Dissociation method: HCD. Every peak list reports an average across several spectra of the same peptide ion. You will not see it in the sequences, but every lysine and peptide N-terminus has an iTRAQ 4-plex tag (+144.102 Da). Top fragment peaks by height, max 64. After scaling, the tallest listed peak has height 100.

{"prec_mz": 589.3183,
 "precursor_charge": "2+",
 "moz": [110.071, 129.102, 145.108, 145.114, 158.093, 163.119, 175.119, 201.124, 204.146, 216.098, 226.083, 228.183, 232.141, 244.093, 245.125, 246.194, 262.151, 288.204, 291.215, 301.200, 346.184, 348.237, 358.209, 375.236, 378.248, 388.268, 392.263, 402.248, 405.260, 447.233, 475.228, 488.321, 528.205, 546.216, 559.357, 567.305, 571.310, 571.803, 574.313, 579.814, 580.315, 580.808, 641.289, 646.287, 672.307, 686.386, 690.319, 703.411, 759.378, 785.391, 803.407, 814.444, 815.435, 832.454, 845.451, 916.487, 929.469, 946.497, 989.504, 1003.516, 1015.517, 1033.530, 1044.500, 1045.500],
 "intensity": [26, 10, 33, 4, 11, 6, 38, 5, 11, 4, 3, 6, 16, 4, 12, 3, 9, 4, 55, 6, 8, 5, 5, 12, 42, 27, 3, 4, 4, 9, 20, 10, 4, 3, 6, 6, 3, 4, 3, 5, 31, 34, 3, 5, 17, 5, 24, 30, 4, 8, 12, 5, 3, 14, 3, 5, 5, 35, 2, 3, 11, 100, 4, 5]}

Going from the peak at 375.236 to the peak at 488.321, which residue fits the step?
Measured gap 113.085 versus residue mass 113.084: a match to leucine or isoleucine (L/I).

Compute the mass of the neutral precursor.
Result 1176.622 Da; calc: (m/z − 1.00728) × 2.

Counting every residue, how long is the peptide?
9 amino acid residues.

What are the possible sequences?
SNENTIISR, probability 99%

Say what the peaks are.
y1+ +R 175.119, y2+ +S 262.151, y3+ +I 375.236, y4+ +I 488.321, y6+ +NT 703.411, y7+ +E 832.454, y8+ +N 946.497, b1+ +S 232.141, b2+ +N 346.184, b3+ +E 475.228, b5+ +NT 690.319, b6+ +I 803.407, b7+ +I 916.487, b8+ +S 1003.516, y1-NH3+ 158.093, y2-NH3+ 245.125, y3-NH3+ 358.209, y6-NH3+ 686.386, y7-H2O+ 814.444, y7-NH3+ 815.435, y8-NH3+ 929.469, b5-H2O+ 672.307, b6-H2O+ 785.391, a1+ 204.146, a3+ 447.233, p-H2O++ 580.315, p-NH3++ 580.808, IS internal 201.124, NT internal 216.098, NE-H2O internal 226.083, NE internal 244.093, whole tag 145.108

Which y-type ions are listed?
y1, y2, y3, y4, y6, y7 and y8.

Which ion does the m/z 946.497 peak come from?
That's y8+ at m/z 946.497, in other words the last 8 residues (NENTIISR), charge 1+.

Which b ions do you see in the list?
b1, b2, b3, b5, b6, b7 and b8.